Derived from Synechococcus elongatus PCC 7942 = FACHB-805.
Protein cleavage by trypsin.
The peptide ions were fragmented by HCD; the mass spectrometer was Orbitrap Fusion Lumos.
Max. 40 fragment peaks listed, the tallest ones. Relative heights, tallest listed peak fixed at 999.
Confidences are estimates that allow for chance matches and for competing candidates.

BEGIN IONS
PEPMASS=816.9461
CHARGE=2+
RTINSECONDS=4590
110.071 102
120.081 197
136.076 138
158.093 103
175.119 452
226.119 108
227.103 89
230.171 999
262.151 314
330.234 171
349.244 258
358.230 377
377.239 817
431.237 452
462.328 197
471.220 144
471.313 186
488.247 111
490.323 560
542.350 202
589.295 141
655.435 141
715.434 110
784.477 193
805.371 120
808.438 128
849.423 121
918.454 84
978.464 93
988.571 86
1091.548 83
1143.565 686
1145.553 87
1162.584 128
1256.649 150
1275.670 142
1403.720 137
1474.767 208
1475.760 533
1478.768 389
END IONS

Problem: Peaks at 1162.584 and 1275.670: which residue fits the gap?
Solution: Between the peaks lies a gap of 113.086, matching leucine or isoleucine (L/I), for which the residue mass is 113.084.

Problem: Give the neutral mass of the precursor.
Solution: It comes to 1631.878 Da, via (m/z − 1.00728) × 2.

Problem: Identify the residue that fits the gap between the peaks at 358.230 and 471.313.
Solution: Delta = 113.083; match: leucine or isoleucine (L/I) (residue mass 113.084).

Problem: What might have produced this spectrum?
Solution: [TMT6plex]-QLALEFGVDANAR [0.99]

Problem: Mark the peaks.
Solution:
- y1 +R, 175.119
- y4 +ANA, 431.237
- y8, 849.423
- y9 +E, 978.464
- y10 +L, 1091.548
- y11 +A, 1162.584
- y12 +L, 1275.670
- b1 +[TMT6plex]-Q, 358.230
- b2 +L, 471.313
- b3 +A, 542.350
- b4 +L, 655.435
- b5 +E, 784.477
- b7 +FG, 988.571
- y1-NH3, 158.093
- y11-NH3, 1145.553
- a1, 330.234
- prec-NH3++, 808.438
- immonium F, 120.081
- whole tag, 230.171

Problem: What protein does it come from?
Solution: HAD-superfamily IA hydrolase, REG-2-like (Synpcc7942_2509, Q31K80), residues 28 to 40 (shared; other genes: 1).

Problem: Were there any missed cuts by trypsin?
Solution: No.

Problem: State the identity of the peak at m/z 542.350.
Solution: The peak at m/z 542.350 is assigned to b3, which represents the first 3 residues (QLA), charge 1+.